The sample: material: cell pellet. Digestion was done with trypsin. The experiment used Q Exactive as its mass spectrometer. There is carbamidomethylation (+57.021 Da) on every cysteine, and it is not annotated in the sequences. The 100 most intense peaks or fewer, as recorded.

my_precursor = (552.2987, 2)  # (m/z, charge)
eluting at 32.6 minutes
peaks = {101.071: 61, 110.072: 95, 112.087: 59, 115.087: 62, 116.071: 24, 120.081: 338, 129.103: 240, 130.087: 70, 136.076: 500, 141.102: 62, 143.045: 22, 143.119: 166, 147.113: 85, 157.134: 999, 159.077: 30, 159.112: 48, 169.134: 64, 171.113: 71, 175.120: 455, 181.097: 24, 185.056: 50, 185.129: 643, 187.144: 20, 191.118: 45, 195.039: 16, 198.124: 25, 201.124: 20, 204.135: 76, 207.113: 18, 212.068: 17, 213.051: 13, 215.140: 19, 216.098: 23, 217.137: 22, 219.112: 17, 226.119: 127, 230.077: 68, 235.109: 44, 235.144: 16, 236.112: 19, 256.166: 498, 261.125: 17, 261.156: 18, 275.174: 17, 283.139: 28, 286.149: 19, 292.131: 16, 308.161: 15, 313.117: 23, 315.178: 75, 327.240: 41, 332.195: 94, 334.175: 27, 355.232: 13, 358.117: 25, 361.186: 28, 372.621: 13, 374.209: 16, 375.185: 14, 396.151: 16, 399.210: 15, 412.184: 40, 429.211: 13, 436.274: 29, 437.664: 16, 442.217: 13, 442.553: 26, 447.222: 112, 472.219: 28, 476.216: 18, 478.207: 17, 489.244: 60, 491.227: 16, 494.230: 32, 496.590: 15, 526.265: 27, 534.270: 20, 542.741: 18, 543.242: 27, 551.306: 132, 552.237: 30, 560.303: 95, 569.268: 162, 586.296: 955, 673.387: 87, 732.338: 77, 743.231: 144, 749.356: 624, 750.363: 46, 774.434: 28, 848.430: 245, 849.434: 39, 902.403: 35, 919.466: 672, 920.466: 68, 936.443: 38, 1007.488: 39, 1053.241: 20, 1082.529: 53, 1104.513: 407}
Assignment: AIAVYPQGER (99%)
PTMs: none
Chemical formula: C49H78N14O15
Intensity explained: 66%
Bonds covered: 7 of 9
Measured neutral mass: 1102.583 Da
Residues the ladder does not order: A1-I2, G8-E9
Explained peaks:
175.120 → y(1)
361.186 → y(3)
489.244 → y(4)
586.296 → y(5)
749.356 → y(6)
375.185 → y(6)^2
848.430 → y(7)
919.466 → y(8)
185.129 → b(2)
256.166 → b(3)
355.232 → b(4)
286.149 → y(2)-18
472.219 → y(4)-17
569.268 → y(5)-17
732.338 → y(6)-17
157.134 → a(2)
327.240 → a(4)
143.119 → AV-28 internal
171.113 → AV internal
198.124 → PQ-28 internal
226.119 → PQ internal
261.125 → YP internal
283.139 → PQG internal
334.175 → AVY internal
412.184 → PQGE internal
101.071 → Q immonium
112.087 → R-17 immonium
136.076 → Y immonium
750.363 → y(6) iso1
849.434 → y(7) iso1
920.466 → y(8) iso1
Probably mixed in: DNTTIIDGAGK, 2+, precursor 552.78. Ions: y(1) 147.113, y(2) 204.135, b(2) 230.077, y(3) 275.174, y(4) 332.195, y(5) 447.222, y(6) 560.303, y(7) 673.387, y(8) 774.434